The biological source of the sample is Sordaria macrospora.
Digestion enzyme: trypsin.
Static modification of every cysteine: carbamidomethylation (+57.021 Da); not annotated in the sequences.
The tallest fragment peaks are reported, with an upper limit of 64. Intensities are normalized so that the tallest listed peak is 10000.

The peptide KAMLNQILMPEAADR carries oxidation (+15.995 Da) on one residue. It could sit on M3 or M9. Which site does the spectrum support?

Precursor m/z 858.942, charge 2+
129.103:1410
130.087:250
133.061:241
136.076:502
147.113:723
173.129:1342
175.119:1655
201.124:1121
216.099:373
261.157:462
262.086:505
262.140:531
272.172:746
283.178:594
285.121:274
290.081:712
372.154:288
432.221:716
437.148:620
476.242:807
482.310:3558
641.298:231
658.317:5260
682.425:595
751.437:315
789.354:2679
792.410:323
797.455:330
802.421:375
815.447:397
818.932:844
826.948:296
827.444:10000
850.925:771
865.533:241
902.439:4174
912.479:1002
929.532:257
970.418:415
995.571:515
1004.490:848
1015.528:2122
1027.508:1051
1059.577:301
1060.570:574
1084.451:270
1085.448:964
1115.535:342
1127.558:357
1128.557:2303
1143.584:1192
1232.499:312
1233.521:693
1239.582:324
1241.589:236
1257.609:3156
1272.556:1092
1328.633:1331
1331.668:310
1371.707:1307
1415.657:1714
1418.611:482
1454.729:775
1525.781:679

When tested against y7 at 789.354, y8 at 902.439 and y9 at 1015.528, the placement at M3 holds and the placement at M9 does not. Site: M3. Peptide: KAM[Oxidation]LNQILMPEAADR.

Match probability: 0.99
Ions assigned: 175.119 y1, 283.178 b3-CH4SO, 432.221 y4, 658.317 y6, 789.354 y7, 815.447 b7, 826.948 precursor-CH4SO++, 902.439 y8, 995.571 b9-CH4SO, 1015.528 y9, 1059.577 b9, 1143.584 y10
Likely interfering peptide: SSQSAETDDDSIPLPR (2+, m/z 859.40): 272.172 y2, 482.310 y4, 682.425 y6, 797.455 y7, 912.479 y8, 1027.508 y9, 1128.557 y10, 1328.633 y12